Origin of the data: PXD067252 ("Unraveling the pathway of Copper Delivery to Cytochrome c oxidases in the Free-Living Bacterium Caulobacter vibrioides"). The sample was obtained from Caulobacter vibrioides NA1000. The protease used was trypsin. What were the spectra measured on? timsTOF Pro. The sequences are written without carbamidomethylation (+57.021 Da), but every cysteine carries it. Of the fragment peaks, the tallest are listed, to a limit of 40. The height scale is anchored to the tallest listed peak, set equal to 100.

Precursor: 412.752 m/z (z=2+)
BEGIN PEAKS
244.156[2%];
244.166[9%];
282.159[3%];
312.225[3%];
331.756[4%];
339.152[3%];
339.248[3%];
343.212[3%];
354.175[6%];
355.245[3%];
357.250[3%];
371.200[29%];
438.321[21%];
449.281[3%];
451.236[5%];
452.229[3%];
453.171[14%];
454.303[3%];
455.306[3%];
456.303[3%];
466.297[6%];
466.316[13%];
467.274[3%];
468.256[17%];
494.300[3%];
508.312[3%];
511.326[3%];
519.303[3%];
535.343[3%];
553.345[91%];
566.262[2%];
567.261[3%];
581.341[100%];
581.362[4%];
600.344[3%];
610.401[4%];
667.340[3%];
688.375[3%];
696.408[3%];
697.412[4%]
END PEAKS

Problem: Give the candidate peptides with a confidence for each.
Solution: DVRPLPK - 0.99

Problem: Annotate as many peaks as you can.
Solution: 244.166: y2, 343.212: a3, 354.175: b3-NH3, 355.245: y6++, 357.250: y3, 371.200: b3, 451.236: b4-NH3, 454.303: y4, 466.316: int. VRPL, 468.256: b4, 553.345: a5, 581.341: b5, 610.401: y5

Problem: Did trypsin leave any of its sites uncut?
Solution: Missed cleavages: none.

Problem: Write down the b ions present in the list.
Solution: b3, b4 and b5.

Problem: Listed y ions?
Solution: y2, y3, y4, y5 and y6.